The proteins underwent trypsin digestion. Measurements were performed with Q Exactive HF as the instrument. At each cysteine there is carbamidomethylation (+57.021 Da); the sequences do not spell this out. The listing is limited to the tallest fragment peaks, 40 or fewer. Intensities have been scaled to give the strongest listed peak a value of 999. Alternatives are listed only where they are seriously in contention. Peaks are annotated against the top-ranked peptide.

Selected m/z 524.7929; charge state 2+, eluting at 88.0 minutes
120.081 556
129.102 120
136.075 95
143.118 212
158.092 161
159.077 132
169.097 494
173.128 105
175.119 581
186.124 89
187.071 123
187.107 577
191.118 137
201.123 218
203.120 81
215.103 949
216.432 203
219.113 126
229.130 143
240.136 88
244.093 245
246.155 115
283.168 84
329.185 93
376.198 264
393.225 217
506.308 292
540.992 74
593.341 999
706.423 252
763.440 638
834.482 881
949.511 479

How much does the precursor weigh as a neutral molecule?
1047.571 Da, which is the difference m/z − 1.00728 multiplied by 2.

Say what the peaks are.
175.119 [y1 +R], 246.155 [y2 +A], 393.225 [y3 +F], 506.308 [y4 +L], 593.341 [y5 +S], 706.423 [y6 +L], 763.440 [y7 +G], 834.482 [y8 +A], 949.511 [y9 +D], 215.103 [b2 +VD], 158.092 [y1-NH3], 229.130 [y2-NH3], 376.198 [y3-NH3], 187.107 [a2], 159.077 [int. DA-CO], 173.128 [int. LS-CO], 187.071 [int. DA], 191.118 [int. FA-CO], 201.123 [int. LS], 219.113 [int. FA], 244.093 [int. DAG], 120.081 [imm. F]

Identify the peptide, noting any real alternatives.
VDAGLSLFAR (confident, 99%)

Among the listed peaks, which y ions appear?
y1, y2, y3, y4, y5, y6, y7, y8 and y9.

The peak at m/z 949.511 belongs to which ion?
The ion observed at m/z 949.511 is y9. It represents the last 9 residues (DAGLSLFAR), charge 1+.